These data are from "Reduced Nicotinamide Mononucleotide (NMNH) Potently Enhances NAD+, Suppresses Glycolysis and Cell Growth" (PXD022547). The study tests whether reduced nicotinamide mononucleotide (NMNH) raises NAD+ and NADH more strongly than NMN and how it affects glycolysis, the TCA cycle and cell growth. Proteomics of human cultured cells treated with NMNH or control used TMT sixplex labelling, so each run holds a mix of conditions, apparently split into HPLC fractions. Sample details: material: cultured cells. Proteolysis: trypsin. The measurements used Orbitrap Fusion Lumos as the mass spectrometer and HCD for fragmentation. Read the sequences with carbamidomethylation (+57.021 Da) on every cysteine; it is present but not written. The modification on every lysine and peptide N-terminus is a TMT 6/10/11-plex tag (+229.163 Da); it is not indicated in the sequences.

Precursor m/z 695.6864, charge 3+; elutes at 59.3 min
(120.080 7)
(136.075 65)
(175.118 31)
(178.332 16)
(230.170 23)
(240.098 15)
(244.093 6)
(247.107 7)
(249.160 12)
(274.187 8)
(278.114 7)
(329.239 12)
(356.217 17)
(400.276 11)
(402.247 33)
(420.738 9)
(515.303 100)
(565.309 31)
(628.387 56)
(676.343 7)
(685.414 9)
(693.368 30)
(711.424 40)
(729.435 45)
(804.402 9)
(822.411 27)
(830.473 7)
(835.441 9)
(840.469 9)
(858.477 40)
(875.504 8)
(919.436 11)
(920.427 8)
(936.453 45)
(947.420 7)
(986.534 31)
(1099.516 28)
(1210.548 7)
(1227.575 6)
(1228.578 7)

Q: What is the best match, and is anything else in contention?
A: VADLTEQYNEQYGAVR
Chance of being right: 99%

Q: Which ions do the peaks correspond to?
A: 175.118 [y1]; 274.187 [y2]; 402.247 [y4]; 565.309 [y5]; 693.368 [y6]; 822.411 [y7]; 936.453 [y8]; 1099.516 [y9]; 1227.575 [y10]; 329.239 [b1]; 400.276 [b2]; 515.303 [b3]; 628.387 [b4]; 729.435 [b5]; 858.477 [b6]; 986.534 [b7]; 676.343 [y6-NH3]; 804.402 [y7-H2O]; 1210.548 [y10-NH3]; 711.424 [b5-H2O]; 840.469 [b6-H2O]; 244.093 [internal NE]; 278.114 [internal YN]; 136.075 [imm(Y)]; 230.170 [cleaved tag]; 1228.578 [y10 iso1]

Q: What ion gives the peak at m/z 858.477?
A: Assignment for m/z 858.477: b6, i.e. the first 6 residues (VADLTE), charge 1+.

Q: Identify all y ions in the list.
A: y1, y2, y4, y5, y6, y7, y8, y9 and y10.

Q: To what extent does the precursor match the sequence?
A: Calculation gives m/z 695.6865, hence an error of -0.2 ppm.